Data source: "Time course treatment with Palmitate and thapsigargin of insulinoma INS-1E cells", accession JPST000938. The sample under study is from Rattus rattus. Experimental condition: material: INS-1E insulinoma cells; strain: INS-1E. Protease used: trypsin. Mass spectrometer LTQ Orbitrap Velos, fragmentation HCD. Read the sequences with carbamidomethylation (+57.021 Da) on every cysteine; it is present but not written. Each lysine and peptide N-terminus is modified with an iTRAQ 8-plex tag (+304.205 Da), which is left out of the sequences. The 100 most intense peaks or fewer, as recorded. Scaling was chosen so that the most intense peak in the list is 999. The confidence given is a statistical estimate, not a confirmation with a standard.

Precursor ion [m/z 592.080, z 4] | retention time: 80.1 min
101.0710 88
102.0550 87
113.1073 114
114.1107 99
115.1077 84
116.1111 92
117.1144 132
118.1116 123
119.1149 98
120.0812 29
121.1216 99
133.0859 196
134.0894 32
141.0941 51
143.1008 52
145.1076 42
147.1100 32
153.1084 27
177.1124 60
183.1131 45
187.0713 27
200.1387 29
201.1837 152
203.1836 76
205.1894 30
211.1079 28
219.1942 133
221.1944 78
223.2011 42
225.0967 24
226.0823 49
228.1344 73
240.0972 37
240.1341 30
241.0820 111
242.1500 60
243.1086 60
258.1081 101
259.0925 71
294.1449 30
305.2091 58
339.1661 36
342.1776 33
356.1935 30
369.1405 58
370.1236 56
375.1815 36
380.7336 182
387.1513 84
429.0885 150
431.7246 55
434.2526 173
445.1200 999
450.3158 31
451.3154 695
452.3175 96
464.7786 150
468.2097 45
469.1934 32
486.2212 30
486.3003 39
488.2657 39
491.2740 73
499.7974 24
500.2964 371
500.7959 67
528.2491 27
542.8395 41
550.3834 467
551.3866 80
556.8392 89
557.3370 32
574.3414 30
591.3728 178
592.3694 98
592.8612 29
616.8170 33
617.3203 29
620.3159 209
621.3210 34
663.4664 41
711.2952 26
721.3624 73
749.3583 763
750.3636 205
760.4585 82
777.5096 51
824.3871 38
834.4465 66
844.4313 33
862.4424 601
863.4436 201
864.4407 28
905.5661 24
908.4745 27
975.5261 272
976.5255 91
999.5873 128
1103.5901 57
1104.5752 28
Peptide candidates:
1) EGEELIQEEVQNLVK (confidence 99%)
Modifications: only the fixed ones
Theoretical neutral mass: 2364.2998 Da
Matched intensity: 58%
Bonds covered: 12 of 14
Observed mass: 2364.291 Da
Peak identities:
749.3583,b4
451.3154,y1
862.4424,b5
550.3834,y2
975.5261,b6
620.3159,b3
750.3636,b4 13C
863.4436,b5 13C
434.2526,b1
117.1144,tag reporter
118.1116,tag reporter
113.1073,tag reporter
241.0820,int(EE-H2O)
258.1081,int(QE)
114.1107,tag reporter
121.1216,tag reporter
119.1149,tag reporter
452.3175,y1 13C
116.1111,tag reporter
976.5255,b6 13C
101.0710,imm. Q
102.0550,imm. E
115.1077,tag reporter
387.1513,int(QEE)
551.3866,y2 13C
228.1344,int(VQ)
721.3624,a4
491.2740,b2
259.0925,int(EE)
834.4465,a5
243.1086,int(QN)
242.1500,int(IQ)
305.2091,whole tag
369.1405,int(QEE-H2O)
1103.5901,b7
777.5096,y4
663.4664,y3
240.0972,int(QE-H2O)
621.3210,b3 13C
342.1776,int(VQN)
844.4313,b5-H2O
356.1935,int(QNL)
486.2212,int(QEEV)
200.1387,int(VQ-CO)
864.4407,b5 13C2
1104.5752,b7 13C
187.0713,int(GE)
905.5661,y5